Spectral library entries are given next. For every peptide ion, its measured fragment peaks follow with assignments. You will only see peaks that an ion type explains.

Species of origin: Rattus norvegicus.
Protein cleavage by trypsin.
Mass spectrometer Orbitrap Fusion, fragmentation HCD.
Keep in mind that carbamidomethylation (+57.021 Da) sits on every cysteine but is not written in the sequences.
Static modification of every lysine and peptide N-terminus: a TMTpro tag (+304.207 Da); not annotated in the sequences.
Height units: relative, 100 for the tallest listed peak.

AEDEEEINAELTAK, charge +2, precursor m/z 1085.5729
259.092 | 6.78% [EE internal]
305.214 | 32.31% [whole tag]
315.130 | 6.35% [NAE internal]
348.256 | 18.60% [a1]
376.251 | 43.38% [b1]
451.319 | 86.77% [y1]
477.299 | 6.01% [a2]
503.161 | 5.65% [EDEE internal]
505.294 | 33.43% [b2]
522.357 | 59.03% [y2]
620.321 | 89.18% [b3]
623.404 | 51.89% [y3]
721.367 | 8.16% [a4]
736.488 | 35.37% [y4]
749.363 | 40.32% [b4]
847.519 | 6.90% [y5-H2O]
850.409 | 11.87% [a5]
865.530 | 18.86% [y5]
878.406 | 48.33% [b5]
936.569 | 14.61% [y6]
979.453 | 17.84% [a6]
1007.448 | 100.00% [b6]
1050.610 | 17.69% [y7]
1092.538 | 8.12% [a7]
1120.531 | 37.11% [b7]
1163.693 | 5.05% [y8]
1206.579 | 4.70% [a8]
1234.575 | 25.71% [b8]
1305.612 | 17.35% [b9]
1434.653 | 19.17% [b10]
Confidence in the match: near certain, 99%

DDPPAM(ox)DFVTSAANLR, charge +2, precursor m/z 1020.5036
175.119 | 6.32% [y1]
305.214 | 4.93% [whole tag]
385.219 | 3.00% [y3-NH3]
420.241 | 33.69% [b1]
473.283 | 2.30% [y4]
507.273 | 2.40% [a2]
517.258 | 3.77% [b2-H2O]
535.268 | 100.00% [b2]
544.320 | 5.29% [y5]
631.352 | 8.21% [y6]
632.321 | 3.28% [b3]
732.400 | 4.92% [y7]
831.468 | 3.22% [y8]
978.536 | 36.30% [y9]
988.508 | 2.56% [prec-CH4SO²⁺]
998.475 | 2.32% [b7-CH4SO]
1093.563 | 6.31% [y10]
1176.600 | 3.62% [y11-CH4SO]
1247.640 | 5.41% [y12-CH4SO]
1344.690 | 5.97% [y13-CH4SO]
1441.742 | 90.87% [y14-CH4SO]
1505.741 | 4.41% [y14]
Confidence in the match: near certain, 99%

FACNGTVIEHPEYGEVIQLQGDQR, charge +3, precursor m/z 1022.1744
175.119 | 11.43% [y1]
199.108 | 8.48% [PE-CO internal]
227.103 | 13.18% [PE internal]
235.119 | 8.01% [HP internal]
249.098 | 7.37% [EH-H2O internal]
267.108 | 7.04% [EH internal]
286.151 | 10.86% [y2-NH3]
303.177 | 100.00% [y2]
390.166 | 6.43% [PEY internal]
424.287 | 10.21% [a1]
452.283 | 26.59% [b1]
475.226 | 5.33% [y4]
523.320 | 30.35% [b2]
576.230 | 8.28% [PEYGE internal]
603.285 | 5.72% [y5]
675.297 | 5.72% [PEYGEV internal]
683.350 | 14.90% [b3]
716.368 | 9.41% [y6]
797.393 | 9.60% [b4]
844.426 | 8.95% [y7]
854.414 | 9.05% [b5]
927.467 | 5.47% [a6]
937.452 | 18.99% [b6-H2O]
955.462 | 23.61% [b6]
957.509 | 11.12% [y8]
1036.520 | 8.84% [b7-H2O]
1054.531 | 23.80% [b7]
1056.583 | 8.93% [y9]
1167.615 | 12.15% [b8]
1242.642 | 10.74% [y11]
1296.657 | 14.55% [b9]
1405.705 | 16.69% [y12]
1631.801 | 33.01% [y14]
Confidence in the match: near certain, 99%

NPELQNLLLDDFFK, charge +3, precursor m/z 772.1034
120.081 | 44.80% [F immonium]
242.150 | 15.65% [LQ internal]
243.109 | 20.54% [QN internal]
305.214 | 18.60% [whole tag]
356.193 | 13.77% [LQN internal]
419.258 | 79.35% [b1]
451.320 | 100.00% [y1]
598.389 | 48.12% [y2]
645.353 | 88.72% [b3]
745.457 | 10.29% [y3]
758.437 | 53.66% [b4]
886.493 | 12.34% [b5]
1000.536 | 11.51% [b6]
Confidence in the match: near certain, 99%